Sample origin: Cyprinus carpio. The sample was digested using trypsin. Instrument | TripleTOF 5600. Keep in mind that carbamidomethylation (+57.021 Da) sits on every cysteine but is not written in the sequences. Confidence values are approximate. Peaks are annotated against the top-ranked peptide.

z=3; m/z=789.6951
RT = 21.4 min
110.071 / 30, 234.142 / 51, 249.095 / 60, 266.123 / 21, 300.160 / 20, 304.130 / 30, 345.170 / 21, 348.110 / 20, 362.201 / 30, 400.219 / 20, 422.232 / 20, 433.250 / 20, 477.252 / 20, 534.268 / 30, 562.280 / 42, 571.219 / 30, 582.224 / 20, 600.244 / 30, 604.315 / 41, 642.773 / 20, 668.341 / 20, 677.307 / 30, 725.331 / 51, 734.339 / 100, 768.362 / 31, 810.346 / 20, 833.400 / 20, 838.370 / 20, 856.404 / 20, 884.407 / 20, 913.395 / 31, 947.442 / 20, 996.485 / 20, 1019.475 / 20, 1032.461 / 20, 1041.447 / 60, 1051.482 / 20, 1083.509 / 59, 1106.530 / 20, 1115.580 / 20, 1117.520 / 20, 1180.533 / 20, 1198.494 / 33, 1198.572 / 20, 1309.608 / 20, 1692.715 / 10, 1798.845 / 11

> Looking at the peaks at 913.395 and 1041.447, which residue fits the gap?
Taking the difference yields 128.052, in agreement with glutamine (Q), residue mass 128.059.

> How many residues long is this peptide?
Its length is 22 residues.

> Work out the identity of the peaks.
y2 +SK at 234.142; y3 +Q at 362.201; y5 +EA at 562.280; y6 +D at 677.307; y7 +G at 734.339; y8 +V at 833.400; y10 +SY at 1083.509; y11 +D at 1198.494; y17 at 1798.845; y20++ +GVM[+15.9949] at 1051.482; b2 +HQ at 266.123; b7 at 725.331; b9 +MG at 913.395; b10 +Q at 1041.447; y3-NH3 at 345.170; y11-H2O at 1180.533; y12-NH3 at 1309.608; y20-CH4SO++ at 1019.475; b2-NH3 at 249.095; b6-CH4SO at 604.315; b8-H2O at 838.370; precursor-CH4SO+++ at 768.362; int(GVM[+15.9949]) at 304.130; imm H at 110.071

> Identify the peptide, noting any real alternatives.
HQGVM[+15.9949]VGMGQKDSYVGDEAQSK
ID confidence: near certain, 98%